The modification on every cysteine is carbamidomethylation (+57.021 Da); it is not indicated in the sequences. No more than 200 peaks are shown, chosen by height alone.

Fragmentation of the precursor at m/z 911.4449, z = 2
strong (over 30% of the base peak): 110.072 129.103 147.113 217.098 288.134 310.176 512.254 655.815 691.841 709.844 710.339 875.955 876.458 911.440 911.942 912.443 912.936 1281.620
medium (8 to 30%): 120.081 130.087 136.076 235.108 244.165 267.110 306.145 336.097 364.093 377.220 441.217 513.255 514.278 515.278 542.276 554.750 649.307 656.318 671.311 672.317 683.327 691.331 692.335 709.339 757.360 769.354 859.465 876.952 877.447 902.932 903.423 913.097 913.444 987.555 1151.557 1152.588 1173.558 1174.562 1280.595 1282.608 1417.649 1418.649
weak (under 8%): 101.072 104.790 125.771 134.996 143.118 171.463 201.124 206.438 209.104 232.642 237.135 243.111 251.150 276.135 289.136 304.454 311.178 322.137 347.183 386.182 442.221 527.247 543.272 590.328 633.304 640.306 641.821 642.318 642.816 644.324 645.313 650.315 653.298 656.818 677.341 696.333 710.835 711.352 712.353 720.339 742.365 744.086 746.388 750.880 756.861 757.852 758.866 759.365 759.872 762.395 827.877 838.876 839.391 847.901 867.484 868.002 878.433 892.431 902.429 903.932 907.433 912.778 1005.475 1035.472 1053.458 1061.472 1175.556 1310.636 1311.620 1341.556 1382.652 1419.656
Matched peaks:
  147.113 y1
  310.176 y2
  441.217 y3
  512.254 y4
  649.307 y5
  762.395 y6
  1151.557 y9
  1280.595 y10
  1417.649 y11
  709.339 y11^2
  758.866 y12^2
  235.108 b2
  306.145 b3
  542.276 b5
  671.311 b6
  1173.558 b10
  1310.636 b11
  655.815 b11^2
  691.331 b12^2
  756.861 b13^2
  129.103 y1-H2O
  130.087 y1-NH3
  217.098 b2-H2O
  288.134 b3-H2O
  653.298 b6-H2O
  514.278 a5
  902.429 p-H2O^2
  902.932 p-NH3^2
  911.440 p^2
  209.104 int(HA)
  237.135 int(VH)
  243.111 int(QN)
  251.150 int(LH)
  267.110 int(HE)
  276.135 int(FQ)
  101.072 imm Q
  110.072 imm H
  120.081 imm F
  136.076 imm Y
  289.136 b3-H2O isotope
  311.178 y2 isotope
  442.221 y3 isotope
  513.255 y4 isotope
  515.278 a5 isotope
  650.315 y5 isotope
  656.318 b11^2 isotope
  656.818 b11^2 2nd isotope
  672.317 b6 isotope
  759.365 y12^2 isotope
  759.872 y12^2 2nd isotope
  911.942 p^2 isotope
  912.443 p^2 2nd isotope
  912.936 p^2 3rd isotope
  1174.562 b10 isotope
  1175.556 b10 2nd isotope
Likeliest peptide: FSAVHEFQNLHAMYK
Reliability: confident
PTMs: none
Chemical formula: C84H120N22O22S
Cleavages seen: 11 of 14
Protein match: Glycogen [starch] synthase, liver (GYS2, P54840)
Species: Homo sapiens
Precursor neutral mass: 1820.875 Da

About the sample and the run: Sample: Homo sapiens. Proteins were proteolysed with trypsin. The fragments were produced by HCD.